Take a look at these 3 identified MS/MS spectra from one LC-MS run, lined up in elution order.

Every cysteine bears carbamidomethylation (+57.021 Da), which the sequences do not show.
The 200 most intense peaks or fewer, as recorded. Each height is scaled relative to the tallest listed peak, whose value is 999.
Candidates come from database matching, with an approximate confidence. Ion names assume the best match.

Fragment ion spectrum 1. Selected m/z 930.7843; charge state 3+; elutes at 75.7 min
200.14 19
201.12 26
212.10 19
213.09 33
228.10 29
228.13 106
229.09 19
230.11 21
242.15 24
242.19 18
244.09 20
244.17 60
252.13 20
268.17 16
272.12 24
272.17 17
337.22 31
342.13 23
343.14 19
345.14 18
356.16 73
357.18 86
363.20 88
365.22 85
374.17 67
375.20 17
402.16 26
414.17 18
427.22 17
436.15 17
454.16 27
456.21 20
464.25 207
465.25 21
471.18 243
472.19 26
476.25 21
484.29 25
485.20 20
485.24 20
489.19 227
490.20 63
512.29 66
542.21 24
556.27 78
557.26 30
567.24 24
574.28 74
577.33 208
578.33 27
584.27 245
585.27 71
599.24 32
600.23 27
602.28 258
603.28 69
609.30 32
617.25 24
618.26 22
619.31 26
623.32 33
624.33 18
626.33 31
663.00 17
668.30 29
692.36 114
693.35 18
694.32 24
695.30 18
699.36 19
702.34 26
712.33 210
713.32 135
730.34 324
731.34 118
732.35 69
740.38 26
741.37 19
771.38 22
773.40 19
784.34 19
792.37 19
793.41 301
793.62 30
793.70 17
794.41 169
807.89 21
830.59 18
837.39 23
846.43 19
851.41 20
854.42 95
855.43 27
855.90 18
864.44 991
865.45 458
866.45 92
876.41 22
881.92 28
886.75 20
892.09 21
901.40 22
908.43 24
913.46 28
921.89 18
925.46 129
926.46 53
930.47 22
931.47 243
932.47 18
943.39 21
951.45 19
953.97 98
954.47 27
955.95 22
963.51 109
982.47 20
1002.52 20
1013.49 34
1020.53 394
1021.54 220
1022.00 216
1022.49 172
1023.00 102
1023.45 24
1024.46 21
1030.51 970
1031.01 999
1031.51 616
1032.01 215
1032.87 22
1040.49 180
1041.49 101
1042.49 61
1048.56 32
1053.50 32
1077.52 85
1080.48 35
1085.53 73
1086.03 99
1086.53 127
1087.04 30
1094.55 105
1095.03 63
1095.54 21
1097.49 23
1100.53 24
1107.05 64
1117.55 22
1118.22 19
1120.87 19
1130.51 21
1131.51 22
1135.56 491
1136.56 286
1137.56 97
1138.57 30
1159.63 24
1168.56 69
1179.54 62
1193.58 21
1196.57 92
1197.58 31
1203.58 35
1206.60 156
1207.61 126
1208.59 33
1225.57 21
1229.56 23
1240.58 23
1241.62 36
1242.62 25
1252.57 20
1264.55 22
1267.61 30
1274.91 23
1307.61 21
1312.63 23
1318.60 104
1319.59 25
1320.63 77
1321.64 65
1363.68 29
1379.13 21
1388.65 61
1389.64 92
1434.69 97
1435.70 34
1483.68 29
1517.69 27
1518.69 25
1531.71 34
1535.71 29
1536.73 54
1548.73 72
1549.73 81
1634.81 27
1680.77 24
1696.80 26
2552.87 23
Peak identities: 1031.01 [y20++ isotope], 864.44 [y8], 1030.51 [y20++], 1031.51 [y20++ 2nd isotope], 1135.56 [y11], 865.45 [y8 isotope], 1020.53 [y10], 730.34 [b7], 793.41 [y7], 1136.56 [y11 isotope], 602.28 [b6], 584.27 [b6-H2O], 471.18 [b5-H2O], 489.19 [b5], 1021.54 [y10 isotope], 1022.00 [y20-NH3++], 1032.01 [y20++ 3rd isotope], 712.33 [b7-H2O], 577.33 [y5], 464.25 [y4], 1022.49 [y20-NH3++ isotope], 794.41 [y7 isotope], 1206.60 [y12], 713.32 [b7-H2O isotope], 1086.53 [y21-H2O++ 2nd isotope], 1207.61 [y12 isotope], 731.34 [b7 isotope], 692.36 [y6], 963.51 [y9], 228.13 [int GVA], 1094.55 [b11], 1023.00 [y20-NH3++ 2nd isotope], 1086.03 [y21-H2O++ isotope], 1434.69 [y14], 1137.56 [y11 2nd isotope], 866.45 [y8 2nd isotope], 363.20 [y3], 357.18 [int QDI], 1077.52 [b11-NH3], 365.22 [int PGPL], 1549.73 [y15 isotope], 1320.63 [y13], 574.28 [a6], 1085.53 [y21-H2O++], 356.16 [b4-H2O], 1548.73 [y15], 585.27 [b6-H2O isotope], 603.28 [b6 isotope], 732.35 [b7 2nd isotope], 374.17 [b4], 512.29 [int PGPLF], 1321.64 [y13 isotope], 490.20 [b5 isotope], 1241.62 [b12], 1435.70 [y14 isotope], 1208.59 [y23++], 626.33 [int PGPLFN], 1087.04 [y21-H2O++ 3rd isotope], 1138.57 [y11 3rd isotope], 228.10 [b3-H2O], 578.33 [y5 isotope], 472.19 [b5-H2O isotope], 402.16 [int GTQD], 702.34 [a7], 1242.62 [b12 isotope], 272.12 [int DGV], 242.15 [int IQ], 1117.55 [y11-H2O], 230.11 [int TQ], 465.25 [y4 isotope], 244.09 [int QD], 485.24 [int QDIQ], 252.13 [int PGP], 1002.52 [y10-H2O], 212.10 [int TQ-H2O], 343.14 [int NNN], 846.43 [y8-H2O], 229.09 [int NN], 345.14 [int TQD], 414.17 [int NNNA], 375.20 [int LFN], 268.17 [int GPL]
Putative peptide: SGTQDIQPGPLFNNNADGVATDITSTR isolated at M+1, good
Intensity explained: 74%

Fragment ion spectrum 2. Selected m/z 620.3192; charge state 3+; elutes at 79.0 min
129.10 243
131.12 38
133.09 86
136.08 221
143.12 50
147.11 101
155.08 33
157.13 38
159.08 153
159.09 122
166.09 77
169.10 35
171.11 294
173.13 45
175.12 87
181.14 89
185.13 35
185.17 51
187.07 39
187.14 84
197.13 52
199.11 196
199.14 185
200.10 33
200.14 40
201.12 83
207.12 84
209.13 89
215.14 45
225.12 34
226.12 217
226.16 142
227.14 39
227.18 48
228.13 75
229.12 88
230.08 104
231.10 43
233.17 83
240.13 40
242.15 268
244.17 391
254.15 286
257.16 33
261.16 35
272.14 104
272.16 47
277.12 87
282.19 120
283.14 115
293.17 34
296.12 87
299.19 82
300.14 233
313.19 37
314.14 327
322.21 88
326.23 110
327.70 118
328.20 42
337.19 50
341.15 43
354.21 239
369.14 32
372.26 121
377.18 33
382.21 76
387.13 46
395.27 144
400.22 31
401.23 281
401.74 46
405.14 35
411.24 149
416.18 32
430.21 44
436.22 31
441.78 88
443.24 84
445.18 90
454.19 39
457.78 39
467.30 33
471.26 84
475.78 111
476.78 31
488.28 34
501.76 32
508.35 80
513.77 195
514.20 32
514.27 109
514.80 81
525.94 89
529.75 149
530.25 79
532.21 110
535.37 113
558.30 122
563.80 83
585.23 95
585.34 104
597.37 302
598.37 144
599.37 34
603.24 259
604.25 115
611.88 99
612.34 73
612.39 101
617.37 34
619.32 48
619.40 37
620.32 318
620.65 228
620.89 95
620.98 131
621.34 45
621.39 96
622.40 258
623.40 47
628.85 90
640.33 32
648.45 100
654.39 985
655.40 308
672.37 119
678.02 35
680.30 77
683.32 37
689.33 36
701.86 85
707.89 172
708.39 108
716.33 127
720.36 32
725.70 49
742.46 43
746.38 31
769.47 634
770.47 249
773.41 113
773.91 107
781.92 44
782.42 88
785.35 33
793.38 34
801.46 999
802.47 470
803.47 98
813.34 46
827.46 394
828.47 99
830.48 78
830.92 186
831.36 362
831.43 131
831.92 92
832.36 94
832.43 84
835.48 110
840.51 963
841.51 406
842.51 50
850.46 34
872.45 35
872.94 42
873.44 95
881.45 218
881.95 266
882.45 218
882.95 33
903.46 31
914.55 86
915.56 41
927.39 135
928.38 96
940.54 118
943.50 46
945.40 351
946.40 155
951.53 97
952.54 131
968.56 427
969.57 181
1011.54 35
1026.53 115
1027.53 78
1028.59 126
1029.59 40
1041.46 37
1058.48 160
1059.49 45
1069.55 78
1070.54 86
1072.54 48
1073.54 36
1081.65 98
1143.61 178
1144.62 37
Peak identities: 801.46 [y7], 654.39 [y6], 802.47 [y7 isotope], 244.17 [y2], 831.36 [b8], 945.40 [b9], 314.14 [b3], 620.32 [p+++], 655.40 [y6 isotope], 597.37 [y5], 171.11 [a2], 254.15 [int SAL-H2O], 401.23 [y7++], 242.15 [y4-NH3++], 881.95 [y16++ isotope], 603.24 [b6], 129.10 [y1-H2O], 354.21 [int PQK], 620.65 [p+++ isotope], 881.45 [y16++], 882.45 [y16++ 2nd isotope], 226.12 [int PQ], 199.11 [b2], 830.92 [y15++], 1143.61 [y10], 707.89 [y13++], 1058.48 [b10], 946.40 [b9 isotope], 159.08 [int SA], 411.24 [int GPQK], 598.37 [y5 isotope], 226.16 [y2-H2O], 927.39 [b9-H2O], 620.98 [p+++ 2nd isotope], 831.43 [y15++ isotope], 716.33 [b7], 1028.59 [y9], 372.26 [y3], 327.70 [y6++], 604.25 [b6 isotope], 283.14 [int GPQ], 773.41 [y14++], 532.21 [b5], 708.39 [y13++ isotope], 773.91 [y14++ isotope], 230.08 [int N(deam)N], 147.11 [y1], 803.47 [y7 2nd isotope], 585.23 [b6-H2O], 832.36 [b8 isotope], 831.92 [y15++ 2nd isotope], 628.85 [y11++], 445.18 [b4], 229.12 [int LN(deam)], 296.12 [b3-H2O], 914.55 [y8], 832.43 [y15++ 3rd isotope], 201.12 [int LN(deam)-CO], 233.17 [int LF-CO], 299.19 [y5++], 514.80 [y9++], 228.13 [int NL], 272.16 [int SAL], 813.34 [b8-H2O], 401.74 [y7++ isotope], 1059.49 [b10 isotope], 430.21 [int FGPQ], 328.20 [y6++ isotope], 872.94 [y16-NH3++], 915.56 [y8 isotope], 1029.59 [y9 isotope], 200.14 [int NL-CO], 457.78 [y8++], 227.14 [y2-NH3], 157.13 [int AL-CO], 1144.62 [y10 isotope], 1041.46 [b10-NH3], 185.13 [int AL], 405.14 [int DMSA], 261.16 [int LF], 257.16 [int QK], 155.08 [int GP], 882.95 [y16++ 3rd isotope], 514.20 [b5-H2O]
Putative peptide: PTDMSALN(deam)NLFGPQKPK, firm
Precursor error: +3.4 ppm
Intensity explained: 54%

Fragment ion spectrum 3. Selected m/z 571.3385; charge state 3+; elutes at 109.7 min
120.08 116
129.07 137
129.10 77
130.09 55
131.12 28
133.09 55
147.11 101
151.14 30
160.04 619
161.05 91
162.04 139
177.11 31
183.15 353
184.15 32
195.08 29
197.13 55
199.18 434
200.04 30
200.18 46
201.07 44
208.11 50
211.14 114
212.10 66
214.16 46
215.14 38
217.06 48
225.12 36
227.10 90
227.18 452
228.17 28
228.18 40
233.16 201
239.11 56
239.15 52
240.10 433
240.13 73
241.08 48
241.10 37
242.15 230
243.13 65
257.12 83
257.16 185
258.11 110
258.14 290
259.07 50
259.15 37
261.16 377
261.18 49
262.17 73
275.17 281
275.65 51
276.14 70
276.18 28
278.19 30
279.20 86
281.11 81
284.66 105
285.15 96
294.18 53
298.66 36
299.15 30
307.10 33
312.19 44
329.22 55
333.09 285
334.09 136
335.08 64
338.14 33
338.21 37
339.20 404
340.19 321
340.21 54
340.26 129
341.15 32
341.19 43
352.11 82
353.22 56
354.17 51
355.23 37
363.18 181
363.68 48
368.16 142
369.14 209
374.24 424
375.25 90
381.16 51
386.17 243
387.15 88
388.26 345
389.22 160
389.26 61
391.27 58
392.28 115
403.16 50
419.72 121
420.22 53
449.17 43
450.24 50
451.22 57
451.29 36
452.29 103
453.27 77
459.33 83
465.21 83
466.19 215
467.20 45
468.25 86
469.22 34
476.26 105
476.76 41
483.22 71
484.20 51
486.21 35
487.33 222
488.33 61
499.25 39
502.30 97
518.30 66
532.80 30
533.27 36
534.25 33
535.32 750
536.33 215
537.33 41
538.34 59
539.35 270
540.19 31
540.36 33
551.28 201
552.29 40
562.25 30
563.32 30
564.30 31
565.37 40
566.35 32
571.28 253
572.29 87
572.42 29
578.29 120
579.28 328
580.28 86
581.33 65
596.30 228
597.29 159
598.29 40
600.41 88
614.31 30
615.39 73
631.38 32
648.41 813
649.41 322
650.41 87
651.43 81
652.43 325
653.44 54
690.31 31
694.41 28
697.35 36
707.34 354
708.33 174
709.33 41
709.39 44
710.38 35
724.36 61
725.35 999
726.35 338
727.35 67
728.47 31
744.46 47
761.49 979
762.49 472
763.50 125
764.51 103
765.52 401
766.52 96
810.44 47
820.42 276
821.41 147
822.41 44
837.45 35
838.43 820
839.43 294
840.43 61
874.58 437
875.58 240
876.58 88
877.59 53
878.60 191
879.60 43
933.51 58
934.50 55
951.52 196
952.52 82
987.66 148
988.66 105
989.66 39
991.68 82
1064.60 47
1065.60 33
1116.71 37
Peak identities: 725.35 [b6], 761.49 [y6], 838.43 [b7], 648.41 [y5], 535.32 [y4], 762.49 [y6 isotope], 227.18 [int IL], 874.58 [y7], 199.18 [int IL-CO], 240.10 [b2-NH3], 374.24 [int LIF], 261.16 [int IF], 707.34 [b6-H2O], 183.15 [int PI-CO], 388.26 [y3], 726.35 [b6 isotope], 579.28 [b5-NH3], 649.41 [y5 isotope], 340.19 [int EPI], 839.43 [b7 isotope], 258.14 [y2-NH3], 275.17 [y2], 820.42 [b7-H2O], 386.17 [b3], 875.58 [y7 isotope], 242.15 [int LQ], 596.30 [b5], 487.33 [int LLIF], 466.19 [b4-NH3], 536.33 [y4 isotope], 369.14 [b3-NH3], 233.16 [int IF-CO], 951.52 [b8], 257.16 [y2-H2O], 708.33 [b6-NH3], 389.22 [int FLQ], 987.66 [y8], 368.16 [b3-H2O], 340.26 [int ILL], 763.50 [y6 2nd isotope], 578.29 [b5-H2O], 120.08 [Imm-F], 211.14 [int PI], 258.11 [int QE], 988.66 [y8 isotope], 147.11 [y1], 502.30 [int IFLQ], 375.25 [int LIF isotope], 227.10 [int EP], 876.58 [y7 2nd isotope], 650.41 [y5 2nd isotope], 580.28 [b5-NH3 isotope], 468.25 [int QEPI], 465.21 [b4-H2O], 257.12 [b2], 952.52 [b8 isotope], 453.27 [int PIQ(deam)I], 129.10 [y1-H2O], 483.22 [b4], 727.35 [b6 2nd isotope], 518.30 [y4-NH3], 243.13 [int IQ(deam)], 389.26 [y3 isotope], 840.43 [b7 2nd isotope], 488.33 [int LLIF isotope], 933.51 [b8-H2O], 239.11 [b2-H2O], 934.50 [b8-NH3], 130.09 [y1-NH3], 810.44 [a7], 744.46 [y6-NH3], 1064.60 [b9], 200.18 [int IL-CO isotope], 214.16 [int LQ-CO], 467.20 [b4-NH3 isotope], 709.33 [b6-NH3 isotope], 537.33 [y4 2nd isotope], 228.18 [int IL isotope], 989.66 [y8 2nd isotope], 215.14 [int IQ(deam)-CO], 1116.71 [y9], 259.15 [y2-NH3 isotope], 241.10 [b2-NH3 isotope], 697.35 [a6], 1065.60 [b9 isotope], 631.38 [y5-NH3], 566.35 [int PIQ(deam)IL], 184.15 [int PI-CO isotope], 276.18 [y2 isotope]
Putative peptide: QQEPIQ(deam)ILLIFLQK, firm
Precursor error: +1.0 ppm
Intensity explained: 66%

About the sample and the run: Taxon: Homo sapiens. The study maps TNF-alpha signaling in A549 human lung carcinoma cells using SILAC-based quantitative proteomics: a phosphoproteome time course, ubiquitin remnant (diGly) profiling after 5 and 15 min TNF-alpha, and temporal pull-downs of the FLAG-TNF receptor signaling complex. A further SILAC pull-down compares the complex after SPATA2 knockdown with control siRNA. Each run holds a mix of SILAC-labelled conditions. Conditions of this sample: strain: A549; material: cells; treatment: TNF-alpha; extract: FLAG-TNF receptor complex pull-down, in-gel digestion; method: SILAC labelling; fraction: 4. Protein digestion was performed with trypsin. Peptides were fragmented with HCD.